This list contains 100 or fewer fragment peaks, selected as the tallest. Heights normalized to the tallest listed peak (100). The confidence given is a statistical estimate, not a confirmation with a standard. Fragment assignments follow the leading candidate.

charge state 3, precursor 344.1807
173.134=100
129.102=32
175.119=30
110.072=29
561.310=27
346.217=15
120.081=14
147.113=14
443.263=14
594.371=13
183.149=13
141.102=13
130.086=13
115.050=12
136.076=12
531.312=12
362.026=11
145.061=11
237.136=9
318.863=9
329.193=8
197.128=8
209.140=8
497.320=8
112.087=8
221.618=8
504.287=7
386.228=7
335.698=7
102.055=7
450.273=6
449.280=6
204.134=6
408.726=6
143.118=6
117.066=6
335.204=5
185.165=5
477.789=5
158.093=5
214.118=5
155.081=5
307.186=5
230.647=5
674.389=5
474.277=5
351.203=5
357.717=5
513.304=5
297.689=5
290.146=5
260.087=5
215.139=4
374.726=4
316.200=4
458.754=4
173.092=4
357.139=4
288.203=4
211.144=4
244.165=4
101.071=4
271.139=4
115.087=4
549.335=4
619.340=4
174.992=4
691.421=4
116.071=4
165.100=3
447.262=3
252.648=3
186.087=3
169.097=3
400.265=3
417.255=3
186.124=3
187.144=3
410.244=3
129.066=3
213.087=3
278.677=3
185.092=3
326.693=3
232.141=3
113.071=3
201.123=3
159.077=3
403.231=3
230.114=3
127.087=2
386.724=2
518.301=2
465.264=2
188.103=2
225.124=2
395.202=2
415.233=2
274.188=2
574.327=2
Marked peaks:
175.119	y1 +R
417.255	y2 +K[GG]
474.277	y3 +G
561.310	y4 +S
674.389	y5 +I
386.228	y6 2+ +P
145.061	b2 +SG
260.087	b3 +D
357.139	b4 +P
158.093	y1-NH3
117.066	a2
112.087	immonium R-NH3
Top hit: SGDPISGK[GG]R - 0.99
Mods: a diglycine remnant of ubiquitin on K8; Molecular formula: C41H71N15O16; Theoretical neutral mass: 1029.5203 Da; Precursor mass error: -0.0 ppm; Explained intensity: 15%; Cleavages seen: 7 of 8; Neutral mass: 1029.520 Da
Likely also present: VNAGPPPPKR, 3+, precursor 344.87. Ions: b2 214.118, y3 400.265, y4 497.320, y5 594.371, y6 691.421

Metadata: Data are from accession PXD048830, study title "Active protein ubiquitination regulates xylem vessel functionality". This one is from Arabidopsis thaliana. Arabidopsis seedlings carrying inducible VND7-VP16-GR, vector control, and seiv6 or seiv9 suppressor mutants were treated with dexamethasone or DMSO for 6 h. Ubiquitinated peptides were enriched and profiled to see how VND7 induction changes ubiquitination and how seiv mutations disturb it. Sample details: material: seedling; treatment: dexamethasone (DEX); dose: 10 uM; time: 6 h; medium: Murashige and Skoog medium; extract: ubiquitin remnant (K-ε-GG) peptide immunoprecipitation. Proteolytic enzyme: trypsin. Spectra were recorded on Q Exactive Plus using HCD fragmentation.